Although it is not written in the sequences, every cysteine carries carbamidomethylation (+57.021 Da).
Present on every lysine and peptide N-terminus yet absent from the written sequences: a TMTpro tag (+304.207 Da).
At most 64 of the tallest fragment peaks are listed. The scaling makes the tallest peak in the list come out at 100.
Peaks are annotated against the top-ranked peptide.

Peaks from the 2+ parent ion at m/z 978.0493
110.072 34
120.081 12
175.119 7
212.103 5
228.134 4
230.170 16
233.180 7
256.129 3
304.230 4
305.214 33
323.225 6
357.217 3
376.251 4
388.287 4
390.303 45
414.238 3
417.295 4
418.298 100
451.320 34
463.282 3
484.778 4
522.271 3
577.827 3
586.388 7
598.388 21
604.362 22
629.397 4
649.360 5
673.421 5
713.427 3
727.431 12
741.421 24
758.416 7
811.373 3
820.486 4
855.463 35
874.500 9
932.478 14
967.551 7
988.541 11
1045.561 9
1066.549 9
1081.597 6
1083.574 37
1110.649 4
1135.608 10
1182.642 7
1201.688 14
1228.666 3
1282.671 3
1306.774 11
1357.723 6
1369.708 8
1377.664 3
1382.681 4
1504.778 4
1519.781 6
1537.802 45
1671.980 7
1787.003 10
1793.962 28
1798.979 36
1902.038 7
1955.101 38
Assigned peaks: y1 (451.32), y2 (598.39), y3 (727.43), y4 (874.50), y5 (988.54), y6 (1135.61), y7 (1282.67), y8 (1369.71), y10 (1537.80), b1 (418.30), b3 (586.39), b4 (673.42), b5 (820.49), b6 (967.55), b7 (1081.60), b8 (1228.67), b9 (1357.72), b10 (1504.78), y10-18 (1519.78), a1 (390.30), precursor (1955.10), int PAS (256.13), immonium F (120.08), intact tag (305.21)
Sequences that fit: {"LPASFFNFQ(deam)FK": "99%"}
PTMs: deamidation on Q9 | Intensity explained: 51% | Bond coverage: 9 of 10 | Protein match: mRNA(cytosine(6666)) deaminase (APOBEC2, A0A9F2QAQ6) | Location: 50-60 | Organism: Python bivittatus | Order not fixed by the main ion series: P2-A3

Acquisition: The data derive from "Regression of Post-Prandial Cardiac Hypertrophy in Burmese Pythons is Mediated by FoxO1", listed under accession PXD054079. Sample species: Python bivittatus. Recorded for this sample: material: heart ventricle tissue; mixed: pooled feeding timepoints (TMT multiplex). Peptides were produced with trypsin as the protease. Source instrument: Q Exactive HF-X. Fragment m/z values are singly charged equivalents where a charge could be assigned, and as recorded otherwise.